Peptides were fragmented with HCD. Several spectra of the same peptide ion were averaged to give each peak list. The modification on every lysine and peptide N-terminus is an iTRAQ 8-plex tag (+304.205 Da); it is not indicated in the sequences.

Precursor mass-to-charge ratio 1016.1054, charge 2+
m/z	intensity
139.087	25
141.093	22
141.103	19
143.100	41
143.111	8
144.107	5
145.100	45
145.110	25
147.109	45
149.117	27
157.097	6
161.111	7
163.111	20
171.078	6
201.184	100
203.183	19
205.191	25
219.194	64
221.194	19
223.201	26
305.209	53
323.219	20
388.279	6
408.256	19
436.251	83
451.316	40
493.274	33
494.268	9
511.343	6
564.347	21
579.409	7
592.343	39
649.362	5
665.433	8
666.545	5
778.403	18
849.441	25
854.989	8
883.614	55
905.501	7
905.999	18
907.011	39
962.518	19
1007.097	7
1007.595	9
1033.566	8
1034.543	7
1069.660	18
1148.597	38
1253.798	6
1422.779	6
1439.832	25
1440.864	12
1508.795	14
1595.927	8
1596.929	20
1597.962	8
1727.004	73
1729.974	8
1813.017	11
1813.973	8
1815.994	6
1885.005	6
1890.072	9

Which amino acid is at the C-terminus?
Lysine [K].

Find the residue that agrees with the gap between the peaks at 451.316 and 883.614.
The match is lysine (K) with an iTRAQ 8-plex tag: gap 432.298, residue mass 432.300.

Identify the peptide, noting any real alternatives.
MGVGEAIADKK [0.99]

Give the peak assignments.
{"305.209": "tag ion", "408.256": "a1", "436.251": "b1", "451.316": "y1", "493.274": "b2", "564.347": "a3", "592.343": "b3", "649.362": "b4", "778.403": "b5", "849.441": "b6", "883.614": "y2", "962.518": "b7", "1007.097": "precursor-H2O++", "1007.595": "precursor-NH3++", "1033.566": "b8", "1069.660": "y4", "1148.597": "b9", "1253.798": "y6", "1439.832": "y8", "1595.927": "y10"}